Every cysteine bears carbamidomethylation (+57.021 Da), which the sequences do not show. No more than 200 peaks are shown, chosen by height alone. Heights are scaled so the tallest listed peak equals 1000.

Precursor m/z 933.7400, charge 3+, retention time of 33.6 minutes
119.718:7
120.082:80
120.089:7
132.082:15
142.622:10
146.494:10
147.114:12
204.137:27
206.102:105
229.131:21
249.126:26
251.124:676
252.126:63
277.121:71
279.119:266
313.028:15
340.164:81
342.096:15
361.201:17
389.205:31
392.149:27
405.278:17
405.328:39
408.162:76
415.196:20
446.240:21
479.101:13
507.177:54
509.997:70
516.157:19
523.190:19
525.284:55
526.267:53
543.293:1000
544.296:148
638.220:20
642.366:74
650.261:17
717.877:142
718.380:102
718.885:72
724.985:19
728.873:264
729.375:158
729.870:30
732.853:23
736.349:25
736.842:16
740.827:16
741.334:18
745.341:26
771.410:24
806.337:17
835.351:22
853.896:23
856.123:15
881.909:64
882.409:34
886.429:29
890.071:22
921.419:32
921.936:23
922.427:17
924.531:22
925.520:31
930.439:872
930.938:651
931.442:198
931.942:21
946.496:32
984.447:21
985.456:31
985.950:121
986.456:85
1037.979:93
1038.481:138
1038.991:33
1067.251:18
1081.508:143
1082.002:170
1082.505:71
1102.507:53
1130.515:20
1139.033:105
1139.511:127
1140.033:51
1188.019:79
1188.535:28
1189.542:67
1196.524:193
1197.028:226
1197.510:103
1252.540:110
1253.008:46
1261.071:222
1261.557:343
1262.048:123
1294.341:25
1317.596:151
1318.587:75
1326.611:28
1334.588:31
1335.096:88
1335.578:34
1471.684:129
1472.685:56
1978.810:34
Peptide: MFEDDSSQPGPHPNASSEDEVPGGQGK
Probability: 0.99
Close rivals: n/a
Theoretical neutral mass: 2798.1726 Da
Matched intensity: 72%
Bonds covered: 18 of 26
From protein: Retinoic acid receptor gamma (RARG, P13631)
Organism: Homo sapiens
Measured neutral mass: 2798.198 Da
Order not shown by the fragments: S7-Q8, G10-H12, P13-A15, S17-E18, G23-Q25
Matched peaks: F immonium (120.082) | y1 (147.114) | y2 (204.137) | internal-FE-CO (249.126) | a2 (251.124) | a2 isotope (252.126) | internal-FE (277.121) | b2 (279.119) | internal-PGGQ (340.164) | internal-FED (392.149) | b3 (408.162) | y5 (446.240) | internal-FEDD (507.177) | b4 (523.190) | y6-NH3 (526.267) | y6 (543.293) | y6 isotope (544.296) | b5 (638.220) | y7 (642.366) | y15^2 (736.349) | y8 (771.410) | y18^2 (881.909) | y18^2 isotope (882.409) | y9 (886.429) | y19-H2O^2 (921.419) | y19-NH3^2 (921.936) | y19^2 (930.439) | y19^2 isotope (930.938) | y19^2 2nd isotope (931.442) | y19^2 3rd isotope (931.942) | y20-H2O^2 (985.456) | y20-NH3^2 (985.950) | y20-NH3^2 isotope (986.456) | y21^2 (1037.979) | y21^2 isotope (1038.481) | y21^2 2nd isotope (1038.991) | y22^2 (1081.508) | y22^2 isotope (1082.002) | y22^2 2nd isotope (1082.505) | y11 (1102.507) | y23-NH3^2 (1130.515) | y23^2 (1139.033) | y24-NH3^2 (1188.019) | y12 (1189.542) | y24^2 (1196.524) | y24^2 isotope (1197.028) | y25-NH3^2 (1252.540) | y25^2 (1261.071) | y26^2 (1334.588) | y26^2 isotope (1335.096) | y15 (1471.684) | y15 isotope (1472.685)

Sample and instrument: The biological material was derived from Homo sapiens. Fragmentation was done with HCD.